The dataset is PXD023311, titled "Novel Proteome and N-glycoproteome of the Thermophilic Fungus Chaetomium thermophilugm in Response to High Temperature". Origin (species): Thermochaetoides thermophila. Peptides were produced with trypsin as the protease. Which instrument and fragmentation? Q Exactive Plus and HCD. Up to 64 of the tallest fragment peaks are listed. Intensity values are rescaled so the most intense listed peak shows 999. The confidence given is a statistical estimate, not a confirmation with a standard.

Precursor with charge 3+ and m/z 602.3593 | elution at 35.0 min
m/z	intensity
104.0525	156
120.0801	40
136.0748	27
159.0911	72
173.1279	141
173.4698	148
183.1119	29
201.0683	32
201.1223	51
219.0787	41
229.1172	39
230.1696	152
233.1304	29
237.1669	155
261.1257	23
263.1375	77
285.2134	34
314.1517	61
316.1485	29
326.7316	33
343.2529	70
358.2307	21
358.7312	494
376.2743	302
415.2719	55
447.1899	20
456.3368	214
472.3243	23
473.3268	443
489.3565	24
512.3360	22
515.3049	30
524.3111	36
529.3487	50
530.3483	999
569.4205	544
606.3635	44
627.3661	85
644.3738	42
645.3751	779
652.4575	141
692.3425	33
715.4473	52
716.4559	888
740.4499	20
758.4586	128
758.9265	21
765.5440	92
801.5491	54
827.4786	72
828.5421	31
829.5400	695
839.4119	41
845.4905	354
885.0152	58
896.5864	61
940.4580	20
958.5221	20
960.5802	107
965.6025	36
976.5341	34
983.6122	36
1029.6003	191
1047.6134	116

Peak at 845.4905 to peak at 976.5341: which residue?
The gap amounts to 131.0436; the matching residue is methionine (M) at residue mass 131.0405.

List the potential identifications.
#1 [TMT6plex]-LIIM[Oxidation]LMSIDGPK[TMT6plex] (confident)

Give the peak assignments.
- 530.35: y3
- 716.46: b4
- 645.38: y4
- 829.54: b5
- 569.42: b3
- 473.33: y2
- 845.49: y6
- 376.27: y1
- 456.34: b2
- 1029.60: b7-18
- 104.05: imm(M)
- 237.17: y2^2
- 230.17: intact tag
- 173.13: internal SI-28
- 652.46: b4-64
- 758.46: y5
- 1047.61: b7
- 960.58: b6
- 765.54: b5-64
- 627.37: y4-18
- 827.48: y6-18
- 343.25: b1
- 896.59: b6-64
- 801.55: a5
- 201.12: internal SI
- 219.08: internal MS
- 229.12: internal ID
- 983.61: b7-64
- 976.53: y7
- 201.07: internal MS-18
- 183.11: internal SI-18
- 316.15: internal SID
- 233.13: internal IM[Oxidation]-28
- 261.13: internal IM[Oxidation]
- 512.34: y3-18
- 447.19: internal MSID
- 740.45: y5-18
- 958.52: y7-18

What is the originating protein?
Branched-chain-amino-acid aminotransferase (CTHT_0062930, G0SE93, Chaetomium thermophilum), residues 161 to 172.

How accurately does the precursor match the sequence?
We calculate m/z 602.3609, so the error is -2.6 ppm.

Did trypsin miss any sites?
None were missed.